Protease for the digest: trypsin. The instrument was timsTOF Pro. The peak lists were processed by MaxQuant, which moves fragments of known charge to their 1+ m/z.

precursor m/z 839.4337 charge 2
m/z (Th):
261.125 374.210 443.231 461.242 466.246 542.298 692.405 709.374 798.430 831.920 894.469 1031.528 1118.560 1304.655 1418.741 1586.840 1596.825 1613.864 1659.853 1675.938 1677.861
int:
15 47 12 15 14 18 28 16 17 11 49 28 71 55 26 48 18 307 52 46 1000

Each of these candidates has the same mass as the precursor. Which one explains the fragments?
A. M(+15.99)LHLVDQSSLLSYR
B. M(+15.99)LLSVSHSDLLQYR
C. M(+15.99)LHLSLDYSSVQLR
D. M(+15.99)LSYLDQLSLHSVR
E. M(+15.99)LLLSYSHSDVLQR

B, which is M(+15.99)LLSVSHSDLLQYR. b and y ion matches: 2 for A, 10 for B, 2 for C, 2 for D and 4 for E.

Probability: 0.99
Assignments: 466.246 [y3 +QYR], 692.405 [y5 +LL], 894.469 [y7 +SD], 1031.528 [y8 +H], 1118.560 [y9 +S], 1304.655 [y11 +SV], 709.374 [y12(2+) +L], 261.125 [b2 +M(+15.99)L], 374.210 [b3 +L], 461.242 [b4 +S], 443.231 [b4-18], 542.298 [b5-18], 1677.861 [parent]